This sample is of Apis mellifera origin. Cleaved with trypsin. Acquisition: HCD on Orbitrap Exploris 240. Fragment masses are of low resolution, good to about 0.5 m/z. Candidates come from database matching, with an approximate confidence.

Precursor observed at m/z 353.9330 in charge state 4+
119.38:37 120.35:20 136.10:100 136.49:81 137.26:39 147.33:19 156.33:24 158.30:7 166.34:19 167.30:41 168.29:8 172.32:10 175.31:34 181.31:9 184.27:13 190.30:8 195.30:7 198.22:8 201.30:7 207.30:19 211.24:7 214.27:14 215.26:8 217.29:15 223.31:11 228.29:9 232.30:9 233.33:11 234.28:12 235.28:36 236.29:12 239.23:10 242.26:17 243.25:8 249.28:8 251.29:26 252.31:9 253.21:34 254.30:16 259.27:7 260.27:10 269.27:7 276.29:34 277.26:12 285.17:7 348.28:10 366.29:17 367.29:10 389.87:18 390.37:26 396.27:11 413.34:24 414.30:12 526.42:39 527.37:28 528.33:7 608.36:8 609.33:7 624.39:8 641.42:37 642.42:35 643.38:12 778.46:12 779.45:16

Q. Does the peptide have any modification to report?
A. No, none.

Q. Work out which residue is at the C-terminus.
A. Arginine, i.e. R.

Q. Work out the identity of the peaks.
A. [(136.10, "imm(Y)"), (175.31, "y1+"), (207.30, "y3++"), (235.28, "a2+"), (259.27, "y2-NH3+"), (276.29, "y2+"), (389.87, "y6++"), (396.27, "y3-NH3+"), (413.34, "y3+"), (526.42, "y4+"), (624.39, "y5-NH3+"), (641.42, "y5+"), (778.46, "y6+")]

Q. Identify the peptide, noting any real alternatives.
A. YVQMIHDLHTR [99%]

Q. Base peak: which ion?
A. What appears at m/z 136.10 is imm(Y), namely the immonium ion of tyrosine.

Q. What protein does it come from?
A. Hexamerin 70b (Hex70b, Q6J4Q1), residues 322 to 332.

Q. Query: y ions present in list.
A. y1, y2, y3, y4, y5 and y6.